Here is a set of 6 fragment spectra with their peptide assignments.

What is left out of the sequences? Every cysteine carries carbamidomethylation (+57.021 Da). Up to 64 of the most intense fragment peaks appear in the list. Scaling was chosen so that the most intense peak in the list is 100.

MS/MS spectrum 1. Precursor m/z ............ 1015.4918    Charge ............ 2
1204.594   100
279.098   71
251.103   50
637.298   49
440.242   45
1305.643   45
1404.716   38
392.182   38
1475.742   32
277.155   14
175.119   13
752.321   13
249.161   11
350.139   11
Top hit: DYIYAVTPLLEDALM[Dioxidation]DR
Reliability: high
Assigned peaks: 175.12 (y1), 249.16 (internal-YI-CO), 251.10 (a2), 277.16 (internal-YI), 279.10 (b2), 392.18 (b3), 637.30 (y5), 752.32 (y6), 1204.59 (y10), 1305.64 (y11), 1404.72 (y12), 1475.74 (y13)

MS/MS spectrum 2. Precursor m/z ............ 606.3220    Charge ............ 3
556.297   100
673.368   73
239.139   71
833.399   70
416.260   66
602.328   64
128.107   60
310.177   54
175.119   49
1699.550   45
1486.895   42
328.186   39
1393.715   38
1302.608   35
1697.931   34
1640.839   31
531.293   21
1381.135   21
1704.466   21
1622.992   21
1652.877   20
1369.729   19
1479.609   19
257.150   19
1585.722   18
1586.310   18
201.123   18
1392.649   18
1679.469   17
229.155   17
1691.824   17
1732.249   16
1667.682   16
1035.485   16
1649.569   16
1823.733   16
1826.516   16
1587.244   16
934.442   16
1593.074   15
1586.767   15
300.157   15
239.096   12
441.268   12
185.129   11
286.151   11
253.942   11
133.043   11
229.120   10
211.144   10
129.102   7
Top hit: [Acetyl]-LTAIDILTTCAADIQR
Reliability: high
Assigned peaks: 128.11 (a1), 133.04 (Imm-C(cam)), 175.12 (y1), 185.13 (internal-AI), 201.12 (internal-ID-CO), 229.12 (internal-ID), 229.16 (a2), 239.14 (b2-H2O), 257.15 (b2), 286.15 (y2-NH3), 300.16 (internal-AID), 310.18 (b3-H2O), 328.19 (b3), 416.26 (y3), 441.27 (b4), 531.29 (y4), 556.30 (b5), 602.33 (y5), 673.37 (y6), 833.40 (y7), 934.44 (y8), 1035.49 (y9)

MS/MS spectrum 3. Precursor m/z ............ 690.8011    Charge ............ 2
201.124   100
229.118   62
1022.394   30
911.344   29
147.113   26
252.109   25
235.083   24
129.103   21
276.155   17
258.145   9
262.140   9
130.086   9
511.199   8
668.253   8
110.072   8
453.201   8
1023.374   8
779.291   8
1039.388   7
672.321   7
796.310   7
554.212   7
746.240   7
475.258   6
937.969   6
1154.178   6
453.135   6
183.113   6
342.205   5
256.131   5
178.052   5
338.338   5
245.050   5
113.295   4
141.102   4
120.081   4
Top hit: DLIQDQNM[Dioxidation]DEK
Reliability: high
Assigned peaks: 129.10 (y1-H2O), 130.09 (y1-NH3), 147.11 (y1), 201.12 (a2), 229.12 (b2), 258.15 (y2-H2O), 276.16 (y2), 342.21 (b3), 511.20 (y8-H2O(2+)), 554.21 (y4), 668.25 (y5), 779.29 (y6-NH3), 796.31 (y6), 911.34 (y7), 1039.39 (y8)

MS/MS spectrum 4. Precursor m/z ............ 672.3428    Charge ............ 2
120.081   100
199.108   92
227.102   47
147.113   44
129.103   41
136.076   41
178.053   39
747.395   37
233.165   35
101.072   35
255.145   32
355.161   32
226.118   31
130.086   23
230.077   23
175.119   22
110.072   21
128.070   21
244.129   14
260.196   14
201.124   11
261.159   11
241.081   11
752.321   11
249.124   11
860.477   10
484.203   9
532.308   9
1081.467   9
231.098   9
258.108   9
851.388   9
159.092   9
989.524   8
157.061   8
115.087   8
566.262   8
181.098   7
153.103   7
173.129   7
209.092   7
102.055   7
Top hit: [Delta:H(2)C(2)]-EAQELSQNSAIK
Reliability: high
Assigned peaks: 101.07 (Imm-Q), 102.06 (Imm-E), 128.07 (a1), 129.10 (y1-H2O), 130.09 (y1-NH3), 147.11 (y1), 199.11 (a2), 209.09 (b2-H2O), 227.10 (b2), 260.20 (y2), 355.16 (b3), 484.20 (b4), 532.31 (y5), 747.40 (y7), 860.48 (y8), 989.52 (y9)

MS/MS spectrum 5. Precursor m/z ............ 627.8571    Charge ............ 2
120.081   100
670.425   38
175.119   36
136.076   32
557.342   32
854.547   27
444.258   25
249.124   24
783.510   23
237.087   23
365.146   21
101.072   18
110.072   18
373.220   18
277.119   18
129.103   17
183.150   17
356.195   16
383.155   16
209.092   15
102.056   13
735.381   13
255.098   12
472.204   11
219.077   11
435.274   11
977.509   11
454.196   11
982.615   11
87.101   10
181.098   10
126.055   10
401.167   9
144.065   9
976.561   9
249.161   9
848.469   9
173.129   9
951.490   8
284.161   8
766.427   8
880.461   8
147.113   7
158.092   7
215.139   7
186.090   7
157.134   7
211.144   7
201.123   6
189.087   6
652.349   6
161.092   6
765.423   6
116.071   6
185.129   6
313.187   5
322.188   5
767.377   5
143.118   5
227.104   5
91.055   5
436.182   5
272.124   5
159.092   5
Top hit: [Acetyl]-ETQALILAPTR
Reliability: high
Assigned peaks: 101.07 (Imm-Q), 102.06 (Imm-E), 144.07 (a1), 158.09 (y1-NH3), 175.12 (y1), 255.10 (b2-H2O), 313.19 (internal-QAL), 356.20 (y3-NH3), 373.22 (y3), 383.16 (b3-H2O), 401.17 (b3), 444.26 (y4), 454.20 (b4-H2O), 472.20 (b4), 557.34 (y5), 670.43 (y6), 783.51 (y7), 854.55 (y8), 982.62 (y9)

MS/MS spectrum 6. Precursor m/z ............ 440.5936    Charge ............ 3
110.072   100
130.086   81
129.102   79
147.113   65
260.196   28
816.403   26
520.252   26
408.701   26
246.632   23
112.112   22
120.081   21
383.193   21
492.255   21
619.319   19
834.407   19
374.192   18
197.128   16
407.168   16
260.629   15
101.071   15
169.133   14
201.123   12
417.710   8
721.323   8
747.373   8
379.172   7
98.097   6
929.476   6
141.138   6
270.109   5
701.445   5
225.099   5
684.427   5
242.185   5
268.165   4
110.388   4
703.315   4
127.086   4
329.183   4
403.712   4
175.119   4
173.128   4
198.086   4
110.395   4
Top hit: [Delta:H(2)C(2)]-IGADHVQSLLLK
Reliability: high
Assigned peaks: 101.07 (Imm-Q), 110.07 (Imm-H), 112.11 (a1), 129.10 (y1-H2O), 130.09 (y1-NH3), 147.11 (y1), 169.13 (a2), 173.13 (internal-SL-CO), 197.13 (b2), 201.12 (internal-SL), 242.19 (y2-H2O), 260.20 (y2), 260.63 (b5(2+)), 268.17 (b3), 329.18 (internal-QSL), 374.19 (b7(2+)), 383.19 (b4), 408.70 (b8-H2O(2+)), 417.71 (b8(2+)), 492.26 (a5), 520.25 (b5), 619.32 (b6), 684.43 (y6-NH3), 747.37 (b7), 816.40 (b8-H2O), 834.41 (b8), 929.48 (b9-H2O)

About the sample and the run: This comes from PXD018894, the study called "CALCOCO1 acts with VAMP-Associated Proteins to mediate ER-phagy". The sample derives from Homo sapiens. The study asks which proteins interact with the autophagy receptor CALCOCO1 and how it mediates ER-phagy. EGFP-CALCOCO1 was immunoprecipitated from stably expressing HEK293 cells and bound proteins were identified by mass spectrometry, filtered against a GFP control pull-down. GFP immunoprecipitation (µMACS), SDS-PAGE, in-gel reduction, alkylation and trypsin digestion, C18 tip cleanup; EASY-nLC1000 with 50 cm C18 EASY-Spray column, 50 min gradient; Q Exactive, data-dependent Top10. Recorded for this sample: strain: Flp-In T-REx HEK293; material: cell lysate; genotype: stable expression of EGFP-CALCOCO1; treatment: bait: EGFP-CALCOCO1; extract: GFP immunoprecipitate. Digestion: trypsin. Setup: Q Exactive, HCD.